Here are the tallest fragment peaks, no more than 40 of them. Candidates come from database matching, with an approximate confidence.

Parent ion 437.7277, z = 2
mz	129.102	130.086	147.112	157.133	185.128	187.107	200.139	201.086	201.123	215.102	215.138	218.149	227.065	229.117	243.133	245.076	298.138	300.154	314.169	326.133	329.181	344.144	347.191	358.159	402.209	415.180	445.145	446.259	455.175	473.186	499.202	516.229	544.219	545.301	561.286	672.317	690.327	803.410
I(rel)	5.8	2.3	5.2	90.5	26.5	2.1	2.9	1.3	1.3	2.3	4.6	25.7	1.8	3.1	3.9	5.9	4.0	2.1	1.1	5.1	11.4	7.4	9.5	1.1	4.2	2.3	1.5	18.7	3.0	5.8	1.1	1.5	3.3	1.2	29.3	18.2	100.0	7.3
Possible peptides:
1. ALEDVEAK: 99%
Mods: none
Chemical formula: C37H63N9O15
Error: -4.0 ppm
Matched intensity: 96%
Protein: MORC family CW-type zinc finger protein 1 (MORC1, Q86VD1)
Protein's organism: Homo sapiens
Observed mass: 873.441 Da
Labelled peaks:
147.112 y_1
218.149 y_2
347.191 y_3
446.259 y_4
561.286 y_5
690.327 y_6
803.410 y_7
402.209 y_7^2
185.128 b_2
314.169 b_3
129.102 y_1-H2O
130.086 y_1-NH3
200.139 y_2-H2O
201.123 y_2-NH3
329.181 y_3-H2O
672.317 y_6-H2O
157.133 a_2
187.107 int. DV-CO
201.086 int. EA
215.102 int. DV
215.138 int. LE-CO
227.065 int. ED-H2O
229.117 int. VE
243.133 int. LE
245.076 int. ED
300.154 int. VEA
326.133 int. EDV-H2O
344.144 int. EDV
358.159 int. LED
415.180 int. DVEA
473.186 int. EDVE

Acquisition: The origin of the sample is Homo sapiens. Proteins were proteolysed with trypsin. Fragmentation mode: HCD.